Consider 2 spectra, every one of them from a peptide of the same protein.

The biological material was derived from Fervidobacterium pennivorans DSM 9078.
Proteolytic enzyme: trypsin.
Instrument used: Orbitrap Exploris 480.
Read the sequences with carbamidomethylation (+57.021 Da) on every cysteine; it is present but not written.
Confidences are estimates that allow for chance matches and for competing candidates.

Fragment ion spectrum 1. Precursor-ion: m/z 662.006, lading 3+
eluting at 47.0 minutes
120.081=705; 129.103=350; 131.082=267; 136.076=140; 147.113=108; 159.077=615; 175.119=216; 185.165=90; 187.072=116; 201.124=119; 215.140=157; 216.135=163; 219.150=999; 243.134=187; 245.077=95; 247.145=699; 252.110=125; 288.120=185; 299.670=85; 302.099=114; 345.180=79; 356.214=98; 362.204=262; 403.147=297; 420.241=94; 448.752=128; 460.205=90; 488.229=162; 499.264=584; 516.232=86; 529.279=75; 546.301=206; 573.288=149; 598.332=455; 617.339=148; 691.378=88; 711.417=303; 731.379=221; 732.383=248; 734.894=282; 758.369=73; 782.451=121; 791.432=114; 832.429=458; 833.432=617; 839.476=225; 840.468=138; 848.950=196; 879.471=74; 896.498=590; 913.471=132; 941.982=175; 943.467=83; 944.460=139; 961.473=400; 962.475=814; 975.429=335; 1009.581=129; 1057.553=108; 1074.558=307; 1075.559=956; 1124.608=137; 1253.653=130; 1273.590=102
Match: TGEDISKEDLGGALVHNTK - firm, 99%
Peaks accounted for:
147.11,y_1
362.20,y_3
499.26,y_4
598.33,y_5
299.67,y_5²⁺
711.42,y_6
356.21,y_6²⁺
782.45,y_7
839.48,y_8
420.24,y_8²⁺
896.50,y_9
448.75,y_9²⁺
1009.58,y_10
1124.61,y_11
1253.65,y_12
691.38,y_13²⁺
734.89,y_14²⁺
791.43,y_15²⁺
848.95,y_16²⁺
913.47,y_17²⁺
941.98,y_18²⁺
159.08,b_2
288.12,b_3
403.15,b_4
516.23,b_5
975.43,b_9
1273.59,b_13
129.10,y_1-H2O
345.18,y_3-NH3
879.47,y_9-NH3
131.08,a_2
187.07,GE internal
201.12,IS internal
216.14,SK internal
245.08,ED internal
252.11,HN internal
302.10,GED internal
460.21,SKED internal

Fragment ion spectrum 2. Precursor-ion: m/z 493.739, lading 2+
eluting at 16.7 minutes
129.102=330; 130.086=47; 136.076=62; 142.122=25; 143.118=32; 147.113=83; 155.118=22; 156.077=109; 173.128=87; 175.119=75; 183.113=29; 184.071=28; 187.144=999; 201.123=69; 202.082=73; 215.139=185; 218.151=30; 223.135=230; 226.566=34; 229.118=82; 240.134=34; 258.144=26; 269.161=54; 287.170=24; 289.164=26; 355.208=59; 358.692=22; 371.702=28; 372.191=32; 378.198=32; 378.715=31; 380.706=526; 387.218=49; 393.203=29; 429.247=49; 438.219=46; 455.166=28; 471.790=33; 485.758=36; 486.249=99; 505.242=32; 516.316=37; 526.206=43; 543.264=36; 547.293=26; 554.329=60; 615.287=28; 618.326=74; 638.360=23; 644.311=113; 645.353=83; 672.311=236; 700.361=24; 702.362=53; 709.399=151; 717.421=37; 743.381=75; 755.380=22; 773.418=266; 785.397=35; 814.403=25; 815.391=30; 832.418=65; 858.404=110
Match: GGSLGEMHAK - firm, 99%
Peaks accounted for:
147.11,y_1
218.15,y_2
355.21,y_3
486.25,y_4
615.29,y_5
672.31,y_6
785.40,y_7
393.20,y_7²⁺
202.08,b_3
372.19,b_5
129.10,y_1-H2O
130.09,y_1-NH3
201.12,y_2-NH3
184.07,b_3-H2O

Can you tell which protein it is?
Acetyl-CoA carboxylase, carboxyltransferase component (Subunits alpha and beta) (Ferpe_1626, H9UDU2).

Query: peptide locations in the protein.
GGSLGEMHAK (99-108), TGEDISKEDLGGALVHNTK (204-222).

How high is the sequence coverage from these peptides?
They cover 6% of the protein, 29 of its 514 residues.